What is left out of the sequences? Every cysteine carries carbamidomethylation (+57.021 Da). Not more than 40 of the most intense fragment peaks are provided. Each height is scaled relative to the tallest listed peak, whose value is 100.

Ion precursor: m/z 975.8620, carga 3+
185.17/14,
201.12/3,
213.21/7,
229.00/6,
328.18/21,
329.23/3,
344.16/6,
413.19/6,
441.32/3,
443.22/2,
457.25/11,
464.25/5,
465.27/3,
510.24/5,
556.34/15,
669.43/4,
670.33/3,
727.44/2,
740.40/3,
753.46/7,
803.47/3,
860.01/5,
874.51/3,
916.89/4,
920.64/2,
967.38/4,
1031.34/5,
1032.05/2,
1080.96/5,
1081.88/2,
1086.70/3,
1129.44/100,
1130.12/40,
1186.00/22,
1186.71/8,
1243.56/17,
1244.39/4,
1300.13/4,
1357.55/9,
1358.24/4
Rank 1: VLDLDLPVQTLLTADRQNLEVDAFAR
Estimated confidence: 99%
Formula: C129H213N35O42 | Calculated mass: 2924.5607 Da | Matched intensity: 61% | Cleavages seen: 10 of 25 | Measured neutral mass: 2924.564 Da | Stretches of unproven order: V1-L2, P7-V8, Q9-L11, T13-N18, L19-D22, A23-R26
Ion assignments:
  185.17 a2
  213.21 b2
  328.18 b3
  441.32 b4
  464.25 y4
  556.34 b5
  669.43 b6
  803.47 y14++
  860.01 y15++
  920.64 y8
  1031.34 y18++
  1129.44 y20++
  1186.00 y21++
  1243.56 y22++
  1357.55 y24++

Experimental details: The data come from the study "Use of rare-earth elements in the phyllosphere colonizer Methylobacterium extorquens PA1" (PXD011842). The material is from Methylorubrum extorquens PA1. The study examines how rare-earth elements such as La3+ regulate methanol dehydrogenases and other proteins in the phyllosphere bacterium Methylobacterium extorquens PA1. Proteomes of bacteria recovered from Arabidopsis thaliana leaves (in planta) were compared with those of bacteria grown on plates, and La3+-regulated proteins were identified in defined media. Digestion was done with trypsin. The peptide ions were fragmented by HCD; the mass spectrometer was Orbitrap Fusion. Fragment m/z values are accurate only to about 0.5.